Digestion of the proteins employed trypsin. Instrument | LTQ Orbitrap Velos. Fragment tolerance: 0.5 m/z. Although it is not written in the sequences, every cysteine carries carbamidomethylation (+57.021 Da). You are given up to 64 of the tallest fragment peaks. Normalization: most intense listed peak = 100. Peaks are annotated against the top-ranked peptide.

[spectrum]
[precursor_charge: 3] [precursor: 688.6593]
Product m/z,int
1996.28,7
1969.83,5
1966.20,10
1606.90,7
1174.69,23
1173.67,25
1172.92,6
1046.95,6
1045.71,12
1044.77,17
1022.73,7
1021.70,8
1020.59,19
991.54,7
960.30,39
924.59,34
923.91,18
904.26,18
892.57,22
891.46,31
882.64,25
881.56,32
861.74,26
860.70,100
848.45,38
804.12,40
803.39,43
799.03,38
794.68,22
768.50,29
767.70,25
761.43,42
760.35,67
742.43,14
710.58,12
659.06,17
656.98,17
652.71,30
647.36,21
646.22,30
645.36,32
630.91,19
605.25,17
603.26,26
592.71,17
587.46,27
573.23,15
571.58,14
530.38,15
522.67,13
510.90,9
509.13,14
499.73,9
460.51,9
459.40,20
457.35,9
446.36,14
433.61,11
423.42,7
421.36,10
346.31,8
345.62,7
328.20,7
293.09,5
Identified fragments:
459.40 → b4 or y4-18
571.58 → y10^2
592.71 → b10^2
645.36 → b6
652.71 → y11^2
710.58 → y12^2
742.43 → b7-18
760.35 → b7
761.43 → b7 iso1
803.39 → y14^2
860.70 → y15^2
881.56 → y8
Suggested sequence: (+42.01)-MIGDGEDYFLSLFGDSKK
Confidence in the match: 90%
Lower-ranked matches: none
Mass error: +0.2 ppm; Share of listed intensity explained: 32%; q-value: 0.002; Residues whose order the peaks leave open: M1-G3, G5-E6, F9-L10, S11-K18